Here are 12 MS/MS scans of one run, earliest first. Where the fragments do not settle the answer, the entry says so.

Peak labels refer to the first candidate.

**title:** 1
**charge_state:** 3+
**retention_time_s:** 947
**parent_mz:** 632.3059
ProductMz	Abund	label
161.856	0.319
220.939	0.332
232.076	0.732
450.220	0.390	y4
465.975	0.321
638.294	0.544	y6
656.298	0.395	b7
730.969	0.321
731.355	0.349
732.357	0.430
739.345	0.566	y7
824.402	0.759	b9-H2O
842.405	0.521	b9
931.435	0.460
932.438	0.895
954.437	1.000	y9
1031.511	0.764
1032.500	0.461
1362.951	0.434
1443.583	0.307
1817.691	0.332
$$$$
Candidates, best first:
#1 SGHSVSTVSVSQTSTSSEK, probability 0.90
Chemical formula: C75H127N23O34
Calculated mass: 1893.8916 Da
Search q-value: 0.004
Precursor neutral mass: 1893.896 Da

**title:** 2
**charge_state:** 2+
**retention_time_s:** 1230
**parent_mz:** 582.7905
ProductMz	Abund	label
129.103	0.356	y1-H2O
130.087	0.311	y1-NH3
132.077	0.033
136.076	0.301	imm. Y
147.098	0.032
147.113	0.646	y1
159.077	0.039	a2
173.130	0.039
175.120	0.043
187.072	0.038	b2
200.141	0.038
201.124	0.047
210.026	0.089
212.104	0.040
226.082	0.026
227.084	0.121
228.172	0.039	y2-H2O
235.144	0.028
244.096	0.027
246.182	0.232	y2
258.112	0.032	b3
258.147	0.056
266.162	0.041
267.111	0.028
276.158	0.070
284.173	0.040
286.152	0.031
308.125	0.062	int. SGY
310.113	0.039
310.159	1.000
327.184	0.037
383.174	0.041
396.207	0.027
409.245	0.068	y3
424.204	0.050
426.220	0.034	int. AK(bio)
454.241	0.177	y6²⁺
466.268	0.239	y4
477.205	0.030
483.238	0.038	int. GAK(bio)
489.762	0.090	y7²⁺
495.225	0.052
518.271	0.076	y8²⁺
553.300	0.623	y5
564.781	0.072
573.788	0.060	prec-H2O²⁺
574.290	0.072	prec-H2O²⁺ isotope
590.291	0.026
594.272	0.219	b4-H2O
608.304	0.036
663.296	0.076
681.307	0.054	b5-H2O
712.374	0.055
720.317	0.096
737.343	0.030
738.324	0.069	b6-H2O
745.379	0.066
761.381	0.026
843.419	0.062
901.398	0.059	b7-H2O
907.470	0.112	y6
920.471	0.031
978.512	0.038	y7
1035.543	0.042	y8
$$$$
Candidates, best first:
#1 EGAK(bio)SGYVK, probability 0.90
Chemical formula: C51H81N13O16S
Calculated mass: 1163.5645 Da
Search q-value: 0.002
Precursor neutral mass: 1163.566 Da

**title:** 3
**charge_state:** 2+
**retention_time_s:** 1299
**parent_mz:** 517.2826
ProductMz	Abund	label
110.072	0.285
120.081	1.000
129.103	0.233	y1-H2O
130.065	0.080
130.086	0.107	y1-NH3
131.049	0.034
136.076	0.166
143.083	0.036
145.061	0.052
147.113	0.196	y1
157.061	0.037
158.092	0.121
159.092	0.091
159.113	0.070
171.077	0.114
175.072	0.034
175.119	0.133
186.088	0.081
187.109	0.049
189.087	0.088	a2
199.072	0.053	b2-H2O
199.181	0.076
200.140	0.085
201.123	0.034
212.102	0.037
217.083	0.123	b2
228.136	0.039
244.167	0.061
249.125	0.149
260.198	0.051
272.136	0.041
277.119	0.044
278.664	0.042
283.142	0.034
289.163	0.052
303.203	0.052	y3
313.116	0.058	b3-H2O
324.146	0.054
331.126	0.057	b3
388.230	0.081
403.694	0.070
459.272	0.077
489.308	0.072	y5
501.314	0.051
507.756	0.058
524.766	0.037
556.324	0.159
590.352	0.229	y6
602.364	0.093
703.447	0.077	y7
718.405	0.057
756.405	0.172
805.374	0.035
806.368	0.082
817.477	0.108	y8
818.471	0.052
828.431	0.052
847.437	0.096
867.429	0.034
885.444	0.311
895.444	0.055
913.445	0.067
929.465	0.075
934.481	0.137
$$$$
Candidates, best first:
#1 N(deam)TNITSVGVK, probability 0.90
Chemical formula: C43H76N12O17
Calculated mass: 1032.5451 Da
Precursor neutral mass: 1032.551 Da

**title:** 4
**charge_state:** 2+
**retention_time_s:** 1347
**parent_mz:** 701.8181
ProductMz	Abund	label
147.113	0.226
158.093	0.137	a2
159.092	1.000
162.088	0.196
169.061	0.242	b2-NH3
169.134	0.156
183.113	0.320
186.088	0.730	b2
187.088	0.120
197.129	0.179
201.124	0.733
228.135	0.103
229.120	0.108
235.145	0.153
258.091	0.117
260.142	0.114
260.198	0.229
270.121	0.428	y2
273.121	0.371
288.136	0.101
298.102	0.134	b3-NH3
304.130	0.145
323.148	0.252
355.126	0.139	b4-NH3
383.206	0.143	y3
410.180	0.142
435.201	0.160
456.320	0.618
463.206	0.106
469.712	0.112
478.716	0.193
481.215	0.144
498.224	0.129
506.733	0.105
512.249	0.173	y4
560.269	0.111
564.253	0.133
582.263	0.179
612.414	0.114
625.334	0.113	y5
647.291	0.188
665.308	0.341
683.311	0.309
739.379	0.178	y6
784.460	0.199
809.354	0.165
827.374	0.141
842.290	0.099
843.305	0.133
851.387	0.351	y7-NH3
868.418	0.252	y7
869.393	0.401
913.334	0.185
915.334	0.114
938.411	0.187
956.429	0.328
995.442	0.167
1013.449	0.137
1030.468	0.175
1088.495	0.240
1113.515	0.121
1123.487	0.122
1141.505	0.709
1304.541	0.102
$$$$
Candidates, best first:
#1 ANEGYENIELHN, probability 0.99
Chemical formula: C59H87N17O23
Calculated mass: 1401.6161 Da
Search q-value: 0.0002
Precursor neutral mass: 1401.622 Da

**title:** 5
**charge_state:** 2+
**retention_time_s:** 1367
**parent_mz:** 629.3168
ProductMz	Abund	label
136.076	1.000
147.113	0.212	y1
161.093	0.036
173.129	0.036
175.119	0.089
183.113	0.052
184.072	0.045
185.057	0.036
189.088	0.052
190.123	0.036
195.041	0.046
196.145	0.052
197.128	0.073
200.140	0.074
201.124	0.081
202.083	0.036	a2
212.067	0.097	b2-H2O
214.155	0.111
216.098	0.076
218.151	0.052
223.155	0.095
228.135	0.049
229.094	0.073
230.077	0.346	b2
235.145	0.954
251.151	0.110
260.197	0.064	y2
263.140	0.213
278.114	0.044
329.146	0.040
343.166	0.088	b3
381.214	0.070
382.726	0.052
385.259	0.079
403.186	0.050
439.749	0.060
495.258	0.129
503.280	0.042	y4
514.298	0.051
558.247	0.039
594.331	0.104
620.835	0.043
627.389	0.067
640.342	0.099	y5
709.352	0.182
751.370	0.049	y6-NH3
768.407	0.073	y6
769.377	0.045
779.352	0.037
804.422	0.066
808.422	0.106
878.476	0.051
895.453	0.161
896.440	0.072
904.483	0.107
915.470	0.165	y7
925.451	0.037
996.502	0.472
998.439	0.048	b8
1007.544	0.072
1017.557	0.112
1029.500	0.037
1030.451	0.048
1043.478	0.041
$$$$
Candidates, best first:
#1 NN(deam)IFQHNEIK, probability 0.65
#2 N(deam)NIFQHNEIK, probability 0.30
These differ only in where the modification sits.
Precursor neutral mass: 1256.619 Da

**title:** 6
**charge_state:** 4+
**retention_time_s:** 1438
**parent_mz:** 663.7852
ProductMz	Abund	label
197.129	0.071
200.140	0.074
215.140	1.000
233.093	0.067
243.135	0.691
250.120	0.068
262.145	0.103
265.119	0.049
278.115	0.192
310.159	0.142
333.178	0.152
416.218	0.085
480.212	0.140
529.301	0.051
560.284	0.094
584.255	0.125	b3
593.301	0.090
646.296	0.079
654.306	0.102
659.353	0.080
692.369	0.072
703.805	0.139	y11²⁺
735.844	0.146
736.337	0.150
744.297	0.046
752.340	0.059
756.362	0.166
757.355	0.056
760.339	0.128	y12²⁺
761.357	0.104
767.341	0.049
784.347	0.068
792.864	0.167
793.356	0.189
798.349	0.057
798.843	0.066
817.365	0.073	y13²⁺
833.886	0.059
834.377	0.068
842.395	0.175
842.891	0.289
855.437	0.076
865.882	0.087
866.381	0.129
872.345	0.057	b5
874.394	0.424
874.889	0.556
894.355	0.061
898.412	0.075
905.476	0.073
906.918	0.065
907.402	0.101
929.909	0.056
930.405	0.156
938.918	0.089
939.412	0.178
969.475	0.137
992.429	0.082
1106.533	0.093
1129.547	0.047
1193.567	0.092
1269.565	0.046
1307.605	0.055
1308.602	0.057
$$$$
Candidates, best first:
#1 DNK(bio)C(cam)QFNIDENYDHNDKEK, probability 0.40
#2 other, probability 0.60
Precursor neutral mass: 2651.112 Da

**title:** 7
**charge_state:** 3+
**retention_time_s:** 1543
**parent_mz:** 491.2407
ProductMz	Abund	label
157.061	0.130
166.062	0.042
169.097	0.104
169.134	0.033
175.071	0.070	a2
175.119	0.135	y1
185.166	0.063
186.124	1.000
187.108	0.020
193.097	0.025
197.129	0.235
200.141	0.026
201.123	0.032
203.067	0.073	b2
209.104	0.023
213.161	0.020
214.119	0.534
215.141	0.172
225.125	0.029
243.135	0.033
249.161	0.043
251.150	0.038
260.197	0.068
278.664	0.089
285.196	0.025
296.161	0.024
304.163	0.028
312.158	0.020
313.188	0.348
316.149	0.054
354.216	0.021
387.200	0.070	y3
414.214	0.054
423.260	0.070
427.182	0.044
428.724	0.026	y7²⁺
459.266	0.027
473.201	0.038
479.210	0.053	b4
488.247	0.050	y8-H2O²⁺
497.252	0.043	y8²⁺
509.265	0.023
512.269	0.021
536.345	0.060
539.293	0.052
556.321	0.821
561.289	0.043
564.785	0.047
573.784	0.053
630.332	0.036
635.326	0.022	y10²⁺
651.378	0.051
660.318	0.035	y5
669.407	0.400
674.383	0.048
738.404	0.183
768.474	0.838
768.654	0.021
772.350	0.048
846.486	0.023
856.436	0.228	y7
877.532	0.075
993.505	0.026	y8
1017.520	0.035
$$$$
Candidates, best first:
#1 SDYIHPVC(cam)LPDR, probability 0.55
#2 other, probability 0.45
Precursor neutral mass: 1470.700 Da

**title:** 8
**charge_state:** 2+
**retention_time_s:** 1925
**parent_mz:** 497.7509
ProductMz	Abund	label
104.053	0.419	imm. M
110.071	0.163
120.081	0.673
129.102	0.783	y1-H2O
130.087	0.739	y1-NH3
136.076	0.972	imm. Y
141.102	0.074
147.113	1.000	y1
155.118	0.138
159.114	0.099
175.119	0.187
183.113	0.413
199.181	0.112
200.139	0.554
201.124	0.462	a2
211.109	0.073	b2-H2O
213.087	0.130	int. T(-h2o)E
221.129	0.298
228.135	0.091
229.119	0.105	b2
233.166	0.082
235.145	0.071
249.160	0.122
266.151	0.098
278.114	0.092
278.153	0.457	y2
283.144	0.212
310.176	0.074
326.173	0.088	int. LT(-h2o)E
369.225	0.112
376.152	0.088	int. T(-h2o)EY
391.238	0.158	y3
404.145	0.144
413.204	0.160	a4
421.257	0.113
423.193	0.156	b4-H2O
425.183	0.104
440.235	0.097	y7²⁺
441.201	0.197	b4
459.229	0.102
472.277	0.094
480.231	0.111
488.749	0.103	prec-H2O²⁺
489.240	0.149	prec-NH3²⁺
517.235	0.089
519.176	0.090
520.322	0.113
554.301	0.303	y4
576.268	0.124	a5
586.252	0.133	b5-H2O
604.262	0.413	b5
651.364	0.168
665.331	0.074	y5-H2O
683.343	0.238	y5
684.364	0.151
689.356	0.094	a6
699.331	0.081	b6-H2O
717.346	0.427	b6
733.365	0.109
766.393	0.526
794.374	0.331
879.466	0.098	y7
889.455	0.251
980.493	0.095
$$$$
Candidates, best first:
#1 DLT(-h2o)EYLMK, probability 0.85
#2 other, probability 0.15
Chemical formula: C45H71N9O14S
Calculated mass: 993.4841 Da
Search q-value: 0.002
Precursor neutral mass: 993.487 Da

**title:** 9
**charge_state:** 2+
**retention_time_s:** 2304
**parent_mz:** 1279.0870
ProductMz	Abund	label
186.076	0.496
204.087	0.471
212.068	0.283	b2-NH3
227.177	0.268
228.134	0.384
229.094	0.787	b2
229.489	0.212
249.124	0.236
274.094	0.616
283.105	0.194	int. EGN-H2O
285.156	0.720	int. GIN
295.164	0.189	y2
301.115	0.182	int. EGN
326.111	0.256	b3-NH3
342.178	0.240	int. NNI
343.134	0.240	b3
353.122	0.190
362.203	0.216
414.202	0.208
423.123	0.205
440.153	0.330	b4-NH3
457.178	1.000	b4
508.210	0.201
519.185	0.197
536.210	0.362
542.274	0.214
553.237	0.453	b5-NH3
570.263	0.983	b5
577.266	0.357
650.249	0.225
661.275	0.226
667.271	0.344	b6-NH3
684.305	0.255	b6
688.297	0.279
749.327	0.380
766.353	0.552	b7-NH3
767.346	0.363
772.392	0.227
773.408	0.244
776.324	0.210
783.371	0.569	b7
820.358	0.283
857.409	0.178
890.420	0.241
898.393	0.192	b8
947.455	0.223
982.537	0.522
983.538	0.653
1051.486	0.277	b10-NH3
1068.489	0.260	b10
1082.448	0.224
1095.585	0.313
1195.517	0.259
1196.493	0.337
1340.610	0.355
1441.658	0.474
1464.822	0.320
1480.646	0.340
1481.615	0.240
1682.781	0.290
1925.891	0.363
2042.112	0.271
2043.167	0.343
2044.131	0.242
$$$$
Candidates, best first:
#1 NNNNINVDGINNFDQYEGNLLY, probability 0.90
Chemical formula: C110H161N31O40
Calculated mass: 2556.1517 Da
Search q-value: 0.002
Precursor neutral mass: 2556.159 Da

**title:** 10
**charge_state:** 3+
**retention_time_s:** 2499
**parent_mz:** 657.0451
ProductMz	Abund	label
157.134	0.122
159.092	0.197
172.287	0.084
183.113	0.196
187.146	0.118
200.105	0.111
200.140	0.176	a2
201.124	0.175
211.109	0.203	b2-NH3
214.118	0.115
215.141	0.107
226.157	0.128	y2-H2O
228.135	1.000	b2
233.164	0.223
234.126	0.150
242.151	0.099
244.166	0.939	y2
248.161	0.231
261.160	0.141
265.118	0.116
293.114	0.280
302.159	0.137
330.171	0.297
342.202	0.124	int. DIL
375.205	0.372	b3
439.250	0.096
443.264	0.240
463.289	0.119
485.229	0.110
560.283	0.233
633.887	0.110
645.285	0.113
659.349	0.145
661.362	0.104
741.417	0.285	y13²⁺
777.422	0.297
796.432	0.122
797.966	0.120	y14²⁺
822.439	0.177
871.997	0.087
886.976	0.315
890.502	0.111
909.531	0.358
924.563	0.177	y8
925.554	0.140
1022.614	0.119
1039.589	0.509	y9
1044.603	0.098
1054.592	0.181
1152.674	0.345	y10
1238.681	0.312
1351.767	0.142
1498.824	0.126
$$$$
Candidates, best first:
#1 INFLTDILN(deam)SNRPLIPK, probability 0.65
#2 INFLTDILNSN(deam)RPLIPK, probability 0.25
#3 other, probability 0.10
These differ only in where the modification sits.
Precursor neutral mass: 1968.113 Da

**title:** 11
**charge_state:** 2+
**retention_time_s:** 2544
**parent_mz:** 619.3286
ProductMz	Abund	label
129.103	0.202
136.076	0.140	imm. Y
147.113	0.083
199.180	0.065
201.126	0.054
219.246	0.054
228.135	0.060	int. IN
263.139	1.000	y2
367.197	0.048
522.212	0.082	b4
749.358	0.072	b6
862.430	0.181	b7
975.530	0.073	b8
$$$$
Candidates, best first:
#1 DKDYINILPF, probability 0.85
#2 other, probability 0.15
Chemical formula: C59H88N12O17
Calculated mass: 1236.6390 Da
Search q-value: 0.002
Precursor neutral mass: 1236.643 Da

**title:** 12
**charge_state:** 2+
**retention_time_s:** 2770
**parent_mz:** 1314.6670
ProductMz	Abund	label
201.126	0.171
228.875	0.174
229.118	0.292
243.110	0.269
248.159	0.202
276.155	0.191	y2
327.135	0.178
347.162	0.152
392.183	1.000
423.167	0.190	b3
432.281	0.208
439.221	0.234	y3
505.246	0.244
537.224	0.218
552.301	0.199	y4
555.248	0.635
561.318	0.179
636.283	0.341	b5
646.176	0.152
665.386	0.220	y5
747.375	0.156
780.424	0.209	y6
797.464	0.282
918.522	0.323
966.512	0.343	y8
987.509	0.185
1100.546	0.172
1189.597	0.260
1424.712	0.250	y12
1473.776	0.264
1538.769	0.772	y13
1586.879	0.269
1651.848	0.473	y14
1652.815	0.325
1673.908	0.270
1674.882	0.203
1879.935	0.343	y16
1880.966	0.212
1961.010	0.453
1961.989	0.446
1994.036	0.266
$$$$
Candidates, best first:
#1 MYQNVLDIINN(deam)LTESVDILYEK, probability 0.90
Chemical formula: C117H186N26O40S
Calculated mass: 2627.3040 Da
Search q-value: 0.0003
Precursor neutral mass: 2627.319 Da

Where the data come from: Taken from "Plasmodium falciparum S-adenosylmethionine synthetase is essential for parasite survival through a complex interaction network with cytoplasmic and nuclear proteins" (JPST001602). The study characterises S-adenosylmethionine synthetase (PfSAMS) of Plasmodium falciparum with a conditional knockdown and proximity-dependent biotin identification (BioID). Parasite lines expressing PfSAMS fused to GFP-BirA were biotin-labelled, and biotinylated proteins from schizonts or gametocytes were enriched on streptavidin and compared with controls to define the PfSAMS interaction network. Experimental condition: organism: Plasmodium falciparum; strain: NF54; extract: streptavidin pull-down of biotinylated proteins; method: nanoLC-MS/MS Orbitrap Exploris 480 DDA positive mode. The enzyme used for digestion was trypsin. Precursor fragmentation: HCD.